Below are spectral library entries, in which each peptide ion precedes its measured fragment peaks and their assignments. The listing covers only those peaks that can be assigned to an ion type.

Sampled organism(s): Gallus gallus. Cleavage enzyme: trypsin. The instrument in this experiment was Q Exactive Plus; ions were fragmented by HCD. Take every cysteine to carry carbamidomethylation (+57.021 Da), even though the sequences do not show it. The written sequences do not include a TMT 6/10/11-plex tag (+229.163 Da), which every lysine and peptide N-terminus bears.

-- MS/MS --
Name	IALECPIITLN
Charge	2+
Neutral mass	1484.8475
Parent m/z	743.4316
# Ion m/z	Rel. Int. (%)	assignment
102.054	2.78	imm(E)
133.043	14.88	imm(C(cam))
133.060	16.39	y_1
183.148	45.68	int(PI-CO)
187.143	24.10	int(IT-CO)
197.128	6.16	int(IT-H2O)
211.143	10.32	int(PI)
215.138	17.43	int(IT)
229.117	3.78	y_2-NH3
230.169	9.53	cleaved tag
246.143	8.89	y_2
290.078	3.94	int(EC)
315.258	3.07	a_1
324.228	2.28	int(PII)
343.251	9.05	b_1
347.191	2.88	y_3
371.170	3.34	int(CPI)
414.291	12.41	b_2
499.377	2.07	a_3
527.372	21.73	b_3
656.414	41.06	b_4
788.448	12.70	a_5
816.443	100.00	b_5
913.493	6.45	b_6
998.579	12.45	a_7
1026.579	29.74	b_7
1139.653	4.47	b_8
1222.692	4.69	b_9-H2O
Match confidence: 0.99

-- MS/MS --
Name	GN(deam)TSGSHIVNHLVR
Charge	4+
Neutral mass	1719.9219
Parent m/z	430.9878
# Ion m/z	Rel. Int. (%)	assignment
110.071	100.00	imm(H)
112.087	4.48	imm(R-NH3)
158.092	6.71	y_1-NH3
175.119	34.35	y_1
223.155	8.14	int(HI-CO)
225.098	4.87	int(SH)
230.170	32.59	cleaved tag
251.150	4.79	int(HI)
257.159	3.73	y_2-NH3
262.667	5.59	y_4 2+
274.187	18.26	y_2
282.118	4.14	int(GSH)
284.176	8.03	y_7 3+
287.191	5.32	b_1
387.270	20.64	y_3
402.218	20.54	b_2
427.204	7.76	b_7-H2O 2+
436.208	16.69	b_7 2+
492.750	6.52	b_8 2+
503.265	9.76	b_3
524.326	5.18	y_4
638.374	9.00	y_5
647.318	7.20	b_5
706.353	4.33	a_6
716.344	5.78	b_6-H2O
720.419	4.32	y_6-NH3
734.351	10.82	b_6
737.437	12.68	y_6
850.523	6.26	y_7
Match confidence: 0.99

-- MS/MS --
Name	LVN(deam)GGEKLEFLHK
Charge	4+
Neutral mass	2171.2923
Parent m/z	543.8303
# Ion m/z	Rel. Int. (%)	assignment
102.055	14.77	imm(E)
110.071	51.46	imm(H)
120.081	42.26	imm(F)
187.071	5.78	int(GE)
230.169	92.19	cleaved tag
257.170	60.45	y_2 2+
313.712	8.11	y_3 2+
315.260	7.93	a_1
343.253	27.73	b_1
376.274	100.00	y_1
442.321	20.57	b_2
513.333	70.56	y_2
539.321	9.03	y_10 3+
557.345	34.06	b_3
579.348	49.78	b_7 2+
614.369	7.10	b_4
626.418	16.87	y_3
635.890	33.76	b_8 2+
671.388	10.85	b_5
700.411	82.28	b_9 2+
742.460	11.62	y_8-H2O 2+
773.945	44.73	b_10 2+
800.432	4.28	b_6
830.487	16.43	b_11 2+
865.993	5.32	y_11 2+
Match confidence: 0.99

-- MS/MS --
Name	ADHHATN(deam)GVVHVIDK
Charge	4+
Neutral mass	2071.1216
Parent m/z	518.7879
# Ion m/z	Rel. Int. (%)	assignment
110.071	100.00	imm(H)
209.103	3.18	int(HA)
209.139	6.08	int(VH-CO)
230.170	13.72	cleaved tag
237.134	5.85	int(VH)
275.124	2.29	int(HH)
301.208	1.63	b_1
336.678	1.40	b_4-H2O 2+
345.679	7.71	b_4 2+
376.275	20.03	y_1
381.197	7.37	b_5 2+
416.233	26.37	b_2
420.759	4.12	y_5 2+
422.715	3.37	b_6-H2O 2+
431.721	3.92	b_6 2+
489.233	3.69	b_7 2+
491.301	17.27	y_2
508.740	4.96	b_8-H2O 2+
525.298	4.61	a_3
535.280	2.63	b_3-H2O
553.289	29.59	b_3
558.274	5.91	b_9-H2O 2+
567.279	17.03	b_9 2+
604.385	31.67	y_3
607.808	3.30	b_10-H2O 2+
616.813	11.74	b_10 2+
690.350	3.24	b_4
703.454	13.61	y_4
761.382	1.95	b_5
840.510	3.71	y_5
Match confidence: 0.98